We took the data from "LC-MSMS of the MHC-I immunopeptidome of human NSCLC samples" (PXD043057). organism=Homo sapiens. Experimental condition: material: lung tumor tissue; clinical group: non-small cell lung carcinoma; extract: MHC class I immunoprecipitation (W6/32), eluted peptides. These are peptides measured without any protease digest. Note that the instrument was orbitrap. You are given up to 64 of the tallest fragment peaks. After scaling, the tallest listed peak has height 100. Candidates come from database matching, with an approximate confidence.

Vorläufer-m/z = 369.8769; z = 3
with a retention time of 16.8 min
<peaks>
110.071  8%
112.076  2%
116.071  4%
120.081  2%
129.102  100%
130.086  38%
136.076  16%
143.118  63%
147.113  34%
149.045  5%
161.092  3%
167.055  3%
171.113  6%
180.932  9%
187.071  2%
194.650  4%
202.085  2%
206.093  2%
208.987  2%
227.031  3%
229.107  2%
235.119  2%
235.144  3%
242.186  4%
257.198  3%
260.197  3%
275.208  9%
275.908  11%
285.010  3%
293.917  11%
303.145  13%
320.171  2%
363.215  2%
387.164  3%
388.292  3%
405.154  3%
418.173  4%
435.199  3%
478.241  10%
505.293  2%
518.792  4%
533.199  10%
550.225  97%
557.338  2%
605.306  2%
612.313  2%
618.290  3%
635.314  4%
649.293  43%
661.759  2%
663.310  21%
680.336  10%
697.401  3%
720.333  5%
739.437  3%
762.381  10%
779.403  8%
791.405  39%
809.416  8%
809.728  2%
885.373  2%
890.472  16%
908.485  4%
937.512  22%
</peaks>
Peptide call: AVYRDDLKK - 99%
Mods: none | Theoretical neutral mass: 1106.6084 Da | Bonds covered: 6 of 8 | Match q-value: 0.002
Fragment matches: 147.11 y(1) +K, 275.21 y(2) +K, 388.29 y(3) +L, 194.65 y(3)^2+, 937.51 y(7), 518.79 y(8)^2+ +V, 171.11 b(2) +AV, 605.31 b(5) +YRD, 720.33 b(6) +D, 129.10 y(1)-H2O, 130.09 y(1)-NH3, 257.20 y(2)-H2O, 143.12 a(2), 387.16 RDD internal, 435.20 YRD internal, 550.23 YRDD internal, 136.08 Imm-Y